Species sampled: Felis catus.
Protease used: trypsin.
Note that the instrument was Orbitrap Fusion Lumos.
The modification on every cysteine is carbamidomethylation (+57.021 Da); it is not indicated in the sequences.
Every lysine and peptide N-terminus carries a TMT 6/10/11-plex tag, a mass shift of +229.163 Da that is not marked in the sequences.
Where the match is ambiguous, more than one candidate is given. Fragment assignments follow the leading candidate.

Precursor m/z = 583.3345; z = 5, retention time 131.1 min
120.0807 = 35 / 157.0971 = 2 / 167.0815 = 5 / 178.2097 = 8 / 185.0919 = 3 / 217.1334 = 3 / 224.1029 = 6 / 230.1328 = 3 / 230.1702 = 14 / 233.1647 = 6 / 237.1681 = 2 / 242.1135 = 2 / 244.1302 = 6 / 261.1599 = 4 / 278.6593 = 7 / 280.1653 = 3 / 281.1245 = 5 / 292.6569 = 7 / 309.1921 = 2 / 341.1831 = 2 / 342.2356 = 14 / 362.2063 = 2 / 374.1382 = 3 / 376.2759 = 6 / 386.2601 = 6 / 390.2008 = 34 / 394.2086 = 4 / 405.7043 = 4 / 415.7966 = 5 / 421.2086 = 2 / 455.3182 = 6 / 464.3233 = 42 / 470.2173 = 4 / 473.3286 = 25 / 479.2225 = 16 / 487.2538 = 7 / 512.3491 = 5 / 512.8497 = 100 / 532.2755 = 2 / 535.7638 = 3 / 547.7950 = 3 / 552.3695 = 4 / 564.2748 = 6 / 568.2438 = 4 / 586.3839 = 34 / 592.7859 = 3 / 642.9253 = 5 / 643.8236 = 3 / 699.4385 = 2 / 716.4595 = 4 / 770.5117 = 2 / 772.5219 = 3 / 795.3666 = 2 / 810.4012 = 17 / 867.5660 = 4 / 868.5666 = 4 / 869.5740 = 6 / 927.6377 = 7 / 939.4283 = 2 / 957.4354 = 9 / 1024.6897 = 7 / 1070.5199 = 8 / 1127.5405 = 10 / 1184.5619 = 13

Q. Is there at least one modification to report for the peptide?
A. Yes. Present: oxidation on M6.

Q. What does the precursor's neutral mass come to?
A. 2911.636 Da, calculated as (m/z − 1.00728) × 5.

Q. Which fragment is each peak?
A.
376.2759 y1
473.3286 y2
237.1681 y2++
415.7966 y3++
927.6377 y4
464.3233 y4++
1024.6897 y5
512.8497 y5++
342.2356 y5+++
586.3839 y6++
642.9253 y7++
716.4595 y8++
390.2008 b1
487.2538 b2
810.4012 b5
957.4354 b6
1070.5199 b7
1127.5405 b8
1184.5619 b9
455.3182 y2-H2O
939.4283 b6-H2O
362.2063 a1
157.0971 internal PS-CO
167.0815 internal PS-H2O
185.0919 internal PS
224.1029 internal GPS-H2O
233.1647 internal IF-CO
242.1135 internal GPS
261.1599 internal IF
374.1382 internal PEM[+15.9949]
421.2086 internal PPPE
552.3695 internal PPK
568.2438 internal PPPEM[+15.9949]
699.4385 internal FPPK
120.0807 imm(F)
230.1702 whole tag

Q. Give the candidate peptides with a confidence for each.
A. CPPPEM[+15.9949]LGGPSIFIFPPKPK (confidence 99%)